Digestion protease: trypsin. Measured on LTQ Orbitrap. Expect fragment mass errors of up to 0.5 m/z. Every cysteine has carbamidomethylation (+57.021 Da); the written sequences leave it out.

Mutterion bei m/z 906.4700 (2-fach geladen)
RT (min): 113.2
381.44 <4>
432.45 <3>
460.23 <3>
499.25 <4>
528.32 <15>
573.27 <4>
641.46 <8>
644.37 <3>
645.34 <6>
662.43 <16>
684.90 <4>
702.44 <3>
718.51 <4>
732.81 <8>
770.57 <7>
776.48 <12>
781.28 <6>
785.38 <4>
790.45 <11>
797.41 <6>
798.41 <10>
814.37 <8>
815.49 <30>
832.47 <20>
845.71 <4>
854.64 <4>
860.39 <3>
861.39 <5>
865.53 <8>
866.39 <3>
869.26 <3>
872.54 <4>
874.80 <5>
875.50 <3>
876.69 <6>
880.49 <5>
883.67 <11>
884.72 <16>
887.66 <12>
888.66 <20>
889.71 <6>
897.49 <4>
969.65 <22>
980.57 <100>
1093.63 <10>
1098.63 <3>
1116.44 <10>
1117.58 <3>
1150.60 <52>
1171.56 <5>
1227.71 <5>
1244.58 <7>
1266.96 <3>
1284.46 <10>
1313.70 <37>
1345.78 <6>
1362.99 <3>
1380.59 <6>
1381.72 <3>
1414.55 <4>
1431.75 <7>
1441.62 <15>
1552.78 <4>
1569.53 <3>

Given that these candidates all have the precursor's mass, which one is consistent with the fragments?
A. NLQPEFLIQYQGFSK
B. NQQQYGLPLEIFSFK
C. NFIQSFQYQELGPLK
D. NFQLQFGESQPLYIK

NQQQYGLPLEIFSFK, labeled B. The number of matched b and y ions is 2 for A, 18 for B, 2 for C and 1 for D.

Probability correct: 0.99
Peaks accounted for:
mz,ion
528.32,y_4
641.46,y_5
770.57,y_6
883.67,y_7
980.57,y_8
1093.63,y_9
1150.60,y_10
1313.70,y_11
1441.62,y_12
499.25,b_4
662.43,b_5
832.47,b_7
1171.56,b_10
1284.46,b_11
1431.75,b_12
865.53,y_7-H2O
1552.78,y_13-NH3
776.48,y_13-H2O^2
644.37,b_5-H2O
645.34,b_5-NH3
702.44,b_6-NH3
814.37,b_7-H2O
815.49,b_7-NH3
897.49,precursor-H2O^2
866.39,y_7-H2O iso1